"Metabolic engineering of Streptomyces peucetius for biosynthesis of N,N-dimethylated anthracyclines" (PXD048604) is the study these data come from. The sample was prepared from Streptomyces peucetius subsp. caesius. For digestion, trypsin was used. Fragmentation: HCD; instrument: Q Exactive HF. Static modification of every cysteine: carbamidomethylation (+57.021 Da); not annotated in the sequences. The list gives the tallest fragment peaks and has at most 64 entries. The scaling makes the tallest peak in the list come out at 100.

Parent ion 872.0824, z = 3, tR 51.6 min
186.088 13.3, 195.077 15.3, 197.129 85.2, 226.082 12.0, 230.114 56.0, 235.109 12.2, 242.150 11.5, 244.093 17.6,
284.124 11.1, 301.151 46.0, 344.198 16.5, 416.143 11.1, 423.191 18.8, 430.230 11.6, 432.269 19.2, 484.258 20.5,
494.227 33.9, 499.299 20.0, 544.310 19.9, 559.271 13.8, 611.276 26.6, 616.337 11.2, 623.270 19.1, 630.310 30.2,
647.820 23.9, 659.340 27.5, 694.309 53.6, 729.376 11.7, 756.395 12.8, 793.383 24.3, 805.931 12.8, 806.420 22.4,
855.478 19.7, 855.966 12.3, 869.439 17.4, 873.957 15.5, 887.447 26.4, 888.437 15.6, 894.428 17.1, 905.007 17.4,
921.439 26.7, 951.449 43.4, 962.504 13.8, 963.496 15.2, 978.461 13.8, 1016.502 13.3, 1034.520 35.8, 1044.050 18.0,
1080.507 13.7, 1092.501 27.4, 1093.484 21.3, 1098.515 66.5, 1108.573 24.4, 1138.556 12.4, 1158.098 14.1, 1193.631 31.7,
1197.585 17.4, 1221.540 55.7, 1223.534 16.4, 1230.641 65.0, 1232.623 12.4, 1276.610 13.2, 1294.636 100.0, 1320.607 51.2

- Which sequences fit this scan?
  KAGTSVDFDGNEVPVFGTVAEAM(+15.99)EK
Certainty: high, 99%

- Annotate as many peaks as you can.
  int. VP: 197.13
int. NE-H2O: 226.08
int. AGT: 230.11
int. NE: 244.09
int. PVF: 344.20
int. DGNE: 416.14
y3: 423.19
y4-CH4SO: 430.23
y4: 494.23
b6: 544.31
y5-CH4SO: 559.27
b12++: 611.28
y5: 623.27
y6-CH4SO: 630.31
y12++: 647.82
b7: 659.34
y6: 694.31
y7-CH4SO: 729.38
y7: 793.38
y9-CH4SO: 887.45
y8: 894.43
b9: 921.44
y9: 951.45
b10: 978.46
y10-CH4SO: 1034.52
y10-H2O: 1080.51
b11: 1092.50
y10: 1098.52
y11: 1197.59
b12: 1221.54
y12-CH4SO: 1230.64
y12-H2O: 1276.61
y12: 1294.64
b13: 1320.61

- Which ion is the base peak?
  The ion observed at m/z 1294.636 is y12. It represents the last 12 residues (PVFGTVAEAMEK), charge 1+.

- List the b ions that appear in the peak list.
  b6, b7, b9, b10, b11, b12 and b13.

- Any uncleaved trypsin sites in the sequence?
  The chain stayed uncut after K1, which makes 1.